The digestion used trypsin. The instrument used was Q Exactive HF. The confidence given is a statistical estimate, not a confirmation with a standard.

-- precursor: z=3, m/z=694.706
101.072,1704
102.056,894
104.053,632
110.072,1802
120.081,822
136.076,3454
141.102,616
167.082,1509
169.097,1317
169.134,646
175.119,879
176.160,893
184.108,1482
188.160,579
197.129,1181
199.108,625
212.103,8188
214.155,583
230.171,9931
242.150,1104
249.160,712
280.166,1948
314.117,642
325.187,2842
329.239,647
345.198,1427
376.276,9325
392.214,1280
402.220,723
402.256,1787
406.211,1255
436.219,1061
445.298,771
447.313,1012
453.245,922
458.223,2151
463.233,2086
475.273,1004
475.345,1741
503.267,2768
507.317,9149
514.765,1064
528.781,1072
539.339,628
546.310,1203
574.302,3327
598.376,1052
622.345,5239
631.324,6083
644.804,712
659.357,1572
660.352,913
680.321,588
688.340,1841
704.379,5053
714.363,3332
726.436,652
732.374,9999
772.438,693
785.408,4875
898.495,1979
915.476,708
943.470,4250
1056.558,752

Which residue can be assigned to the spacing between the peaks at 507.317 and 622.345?
The spacing of 115.028 matches aspartate (D), whose residue mass is 115.027.

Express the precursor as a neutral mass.
Mass (neutral) 2081.096 Da, computed as (m/z − 1.00728) × 3.

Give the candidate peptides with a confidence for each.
{"[+229.1629]-DGTAGTPNLQLYDMK[+229.1629]": "99%"}

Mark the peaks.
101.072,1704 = immonium Q
102.056,894 = n/a
104.053,632 = immonium M
110.072,1802 = n/a
120.081,822 = n/a
136.076,3454 = immonium Y
141.102,616 = n/a
167.082,1509 = n/a
169.097,1317 = n/a
169.134,646 = n/a
175.119,879 = n/a
176.160,893 = n/a
184.108,1482 = int PN-CO
188.160,579 = n/a
197.129,1181 = n/a
199.108,625 = int TP
212.103,8188 = int PN
214.155,583 = int LQ-CO
230.171,9931 = tag ion
242.150,1104 = int LQ
249.160,712 = n/a
280.166,1948 = n/a
314.117,642 = n/a
325.187,2842 = int PNL
329.239,647 = n/a
345.198,1427 = b1
376.276,9325 = y1
392.214,1280 = n/a
402.220,723 = b2
402.256,1787 = n/a
406.211,1255 = n/a
436.219,1061 = n/a
445.298,771 = n/a
447.313,1012 = n/a
453.245,922 = int PNLQ
458.223,2151 = n/a
463.233,2086 = n/a
475.273,1004 = a3
475.345,1741 = n/a
503.267,2768 = b3
507.317,9149 = y2
514.765,1064 = n/a
528.781,1072 = n/a
539.339,628 = n/a
546.310,1203 = a4
574.302,3327 = b4
598.376,1052 = n/a
622.345,5239 = y3
631.324,6083 = b5
644.804,712 = n/a
659.357,1572 = n/a
660.352,913 = n/a
680.321,588 = n/a
688.340,1841 = n/a
704.379,5053 = a6
714.363,3332 = b6-H2O
726.436,652 = n/a
732.374,9999 = b6
772.438,693 = n/a
785.408,4875 = y4
898.495,1979 = y5
915.476,708 = a8
943.470,4250 = b8
1056.558,752 = b9

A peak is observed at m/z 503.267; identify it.
You are looking at b3 at m/z 503.267, which corresponds to the first 3 residues (DGT), charge 1+.

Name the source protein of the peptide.
Eukaryotic translation initiation factor 2A (Eif2a, Q8BJW6), residues 101 to 115.

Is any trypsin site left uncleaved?
Zero missed sites.

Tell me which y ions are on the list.
y1, y2, y3, y4 and y5.